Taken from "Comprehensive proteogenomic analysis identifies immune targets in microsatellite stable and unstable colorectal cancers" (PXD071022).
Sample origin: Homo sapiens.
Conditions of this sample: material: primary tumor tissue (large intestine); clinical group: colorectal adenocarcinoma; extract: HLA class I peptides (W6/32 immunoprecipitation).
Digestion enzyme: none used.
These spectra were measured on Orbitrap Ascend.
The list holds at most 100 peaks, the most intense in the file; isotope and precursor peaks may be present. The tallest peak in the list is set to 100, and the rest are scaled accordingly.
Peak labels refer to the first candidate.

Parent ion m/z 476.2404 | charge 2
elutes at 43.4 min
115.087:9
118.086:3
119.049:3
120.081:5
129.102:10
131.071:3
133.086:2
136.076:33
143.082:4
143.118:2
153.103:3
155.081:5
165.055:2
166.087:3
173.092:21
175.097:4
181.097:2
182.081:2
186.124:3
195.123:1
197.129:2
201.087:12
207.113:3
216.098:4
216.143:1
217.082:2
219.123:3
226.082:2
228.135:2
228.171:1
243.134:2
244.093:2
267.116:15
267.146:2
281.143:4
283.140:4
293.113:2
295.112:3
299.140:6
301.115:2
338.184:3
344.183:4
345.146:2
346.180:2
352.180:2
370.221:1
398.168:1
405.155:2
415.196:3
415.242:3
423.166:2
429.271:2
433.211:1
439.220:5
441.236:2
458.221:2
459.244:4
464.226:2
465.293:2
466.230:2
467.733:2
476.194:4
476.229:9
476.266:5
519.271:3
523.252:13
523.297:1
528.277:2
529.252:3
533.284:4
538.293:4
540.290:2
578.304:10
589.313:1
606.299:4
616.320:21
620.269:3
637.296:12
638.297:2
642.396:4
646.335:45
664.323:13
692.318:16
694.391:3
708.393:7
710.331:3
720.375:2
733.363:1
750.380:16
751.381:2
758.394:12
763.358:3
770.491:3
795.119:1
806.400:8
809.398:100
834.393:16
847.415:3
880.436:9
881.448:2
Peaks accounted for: 115.087 is a(2); 118.086 is y(1); 136.076 is Imm-Y; 143.082 is b(2); 346.180 is y(3); 352.180 is b(7)^2; 433.211 is y(4); 464.226 is int(YGRS); 519.271 is b(5); 578.304 is a(6); 589.313 is y(5); 606.299 is b(6); 646.335 is y(6); 806.400 is a(8); 809.398 is y(7); 834.393 is b(8); 880.436 is y(8)
Peptide matches:
* AAYGRSPMV	confident
Modifications: none
Calculated monoisotopic mass: 950.4644 Da
Precursor mass error: +2.0 ppm
Matched intensity: 41%
Bond coverage: 8 of 8
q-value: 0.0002
Observed mass: 950.466 Da